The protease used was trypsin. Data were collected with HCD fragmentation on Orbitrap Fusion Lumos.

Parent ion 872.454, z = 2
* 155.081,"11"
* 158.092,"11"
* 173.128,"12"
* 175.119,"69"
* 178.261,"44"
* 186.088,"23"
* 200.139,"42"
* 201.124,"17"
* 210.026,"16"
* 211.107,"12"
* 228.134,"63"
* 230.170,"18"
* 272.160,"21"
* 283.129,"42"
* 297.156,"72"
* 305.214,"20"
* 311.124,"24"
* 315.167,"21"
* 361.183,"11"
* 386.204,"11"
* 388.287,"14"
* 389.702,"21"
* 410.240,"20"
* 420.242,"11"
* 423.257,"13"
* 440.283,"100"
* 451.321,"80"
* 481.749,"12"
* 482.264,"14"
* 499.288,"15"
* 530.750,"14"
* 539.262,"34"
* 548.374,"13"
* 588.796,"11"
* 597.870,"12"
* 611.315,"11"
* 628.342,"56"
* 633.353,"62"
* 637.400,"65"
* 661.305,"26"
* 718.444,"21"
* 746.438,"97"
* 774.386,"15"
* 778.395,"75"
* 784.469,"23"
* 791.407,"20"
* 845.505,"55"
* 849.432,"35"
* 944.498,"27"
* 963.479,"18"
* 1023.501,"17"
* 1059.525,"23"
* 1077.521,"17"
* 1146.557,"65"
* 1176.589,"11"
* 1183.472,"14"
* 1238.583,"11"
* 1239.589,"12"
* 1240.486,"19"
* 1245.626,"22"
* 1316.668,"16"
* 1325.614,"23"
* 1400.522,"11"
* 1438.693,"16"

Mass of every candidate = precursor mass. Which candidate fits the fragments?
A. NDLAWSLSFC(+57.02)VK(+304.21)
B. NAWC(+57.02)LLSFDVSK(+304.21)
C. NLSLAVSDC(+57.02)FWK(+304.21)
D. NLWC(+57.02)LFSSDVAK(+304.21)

The peptide is NLSLAVSDC(+57.02)FWK(+304.21) (C). Matched b and y fragment ions: 1 for A, 2 for B, 11 for C and 2 for D.

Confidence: 0.99
Fragment matches: 200.139 is a2, 211.107 is b2-17, 228.134 is b2, 272.160 is internal SLA, 297.156 is b3-18, 305.214 is whole tag, 315.167 is b3, 410.240 is b4-18, 451.321 is y1, 482.264 is b5-17, 499.288 is b5, 637.400 is y2, 784.469 is y3, 944.498 is y4, 1059.525 is y5, 1146.557 is y6, 1245.626 is y7, 1316.668 is y8